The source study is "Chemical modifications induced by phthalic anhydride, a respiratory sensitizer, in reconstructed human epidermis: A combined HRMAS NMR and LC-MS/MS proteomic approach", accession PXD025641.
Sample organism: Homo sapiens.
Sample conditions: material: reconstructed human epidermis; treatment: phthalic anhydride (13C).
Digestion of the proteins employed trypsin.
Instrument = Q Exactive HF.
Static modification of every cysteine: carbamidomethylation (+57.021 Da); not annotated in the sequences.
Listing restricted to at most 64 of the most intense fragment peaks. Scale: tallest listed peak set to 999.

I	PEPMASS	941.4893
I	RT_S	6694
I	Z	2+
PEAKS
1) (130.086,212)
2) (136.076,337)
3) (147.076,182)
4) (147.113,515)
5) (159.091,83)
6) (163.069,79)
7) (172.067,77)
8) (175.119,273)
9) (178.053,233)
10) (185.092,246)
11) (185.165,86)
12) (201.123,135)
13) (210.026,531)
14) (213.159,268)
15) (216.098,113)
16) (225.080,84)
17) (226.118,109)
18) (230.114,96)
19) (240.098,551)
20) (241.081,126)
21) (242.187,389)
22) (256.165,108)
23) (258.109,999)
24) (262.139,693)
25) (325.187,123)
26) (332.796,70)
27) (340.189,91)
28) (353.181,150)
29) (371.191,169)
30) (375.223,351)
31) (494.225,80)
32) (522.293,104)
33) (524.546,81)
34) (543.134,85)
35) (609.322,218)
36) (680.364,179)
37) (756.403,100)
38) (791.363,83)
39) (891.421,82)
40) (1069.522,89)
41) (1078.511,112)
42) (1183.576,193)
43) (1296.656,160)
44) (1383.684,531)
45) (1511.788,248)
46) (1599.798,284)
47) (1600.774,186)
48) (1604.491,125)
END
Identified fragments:
y1 +K: 147.11
y2 +D: 262.14
y3 +I: 375.22
y4 +F: 522.29
y5 +S: 609.32
y6 +A: 680.36
y9 +NQF: 1069.52
y10 +N: 1183.58
y11 +L: 1296.66
y12 +S: 1383.68
y13 +K: 1511.79
y13²⁺: 756.40
b2 +EQ: 258.11
b3 +I: 371.19
y1-NH3: 130.09
b2-H2O: 240.10
b2-NH3: 241.08
b3-H2O: 353.18
a2: 230.11
int. SL: 201.12
int. IK: 242.19
Candidate sequences:
1. EQIKSLNNQFASFIDK - 0.99
Chemical formula: C84H132N22O27
Precursor mass error: +0.4 ppm
Bonds covered: 12 of 15
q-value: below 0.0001
Protein: Keratin, type II cytoskeletal 1 (KRT1, P04264)
Observed mass: 1880.964 Da